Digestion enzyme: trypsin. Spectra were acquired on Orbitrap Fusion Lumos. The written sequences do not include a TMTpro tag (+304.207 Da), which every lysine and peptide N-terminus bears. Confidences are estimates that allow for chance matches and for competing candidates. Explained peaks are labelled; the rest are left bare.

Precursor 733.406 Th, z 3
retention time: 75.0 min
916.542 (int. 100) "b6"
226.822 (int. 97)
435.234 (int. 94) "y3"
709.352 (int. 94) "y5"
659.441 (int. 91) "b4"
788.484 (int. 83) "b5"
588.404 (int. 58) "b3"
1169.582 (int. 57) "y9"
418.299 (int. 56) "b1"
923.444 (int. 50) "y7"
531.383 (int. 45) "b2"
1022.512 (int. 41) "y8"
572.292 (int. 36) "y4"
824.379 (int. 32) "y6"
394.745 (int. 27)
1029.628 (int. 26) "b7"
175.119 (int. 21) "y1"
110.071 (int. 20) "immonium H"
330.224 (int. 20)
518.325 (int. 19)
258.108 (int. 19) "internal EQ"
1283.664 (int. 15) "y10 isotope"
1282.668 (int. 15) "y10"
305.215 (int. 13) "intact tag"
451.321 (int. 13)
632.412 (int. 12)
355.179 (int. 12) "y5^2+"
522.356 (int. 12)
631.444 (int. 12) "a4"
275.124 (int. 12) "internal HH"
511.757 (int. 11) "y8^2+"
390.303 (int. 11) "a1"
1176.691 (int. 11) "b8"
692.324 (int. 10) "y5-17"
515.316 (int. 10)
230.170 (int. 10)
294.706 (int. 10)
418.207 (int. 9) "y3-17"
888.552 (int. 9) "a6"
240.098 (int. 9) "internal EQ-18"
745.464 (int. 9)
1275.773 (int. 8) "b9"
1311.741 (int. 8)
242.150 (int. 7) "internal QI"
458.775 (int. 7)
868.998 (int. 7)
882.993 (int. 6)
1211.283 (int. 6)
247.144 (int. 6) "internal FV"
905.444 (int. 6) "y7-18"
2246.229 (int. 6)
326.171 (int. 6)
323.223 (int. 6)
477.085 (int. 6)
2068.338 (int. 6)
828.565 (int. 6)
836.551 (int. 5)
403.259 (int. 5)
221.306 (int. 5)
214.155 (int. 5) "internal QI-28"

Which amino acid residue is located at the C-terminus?
Arginine, i.e. R.

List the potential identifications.
LLGAEQIFVVDHHPYR
P(correct): 0.99
Alternatives: none close

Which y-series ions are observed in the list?
y1, y3, y4, y5, y6, y7, y8, y9 and y10.

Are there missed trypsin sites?
Zero missed sites.

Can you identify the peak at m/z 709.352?
The peak at m/z 709.352 belongs to y5, i.e. the last 5 residues (HHPYR), charge 1+.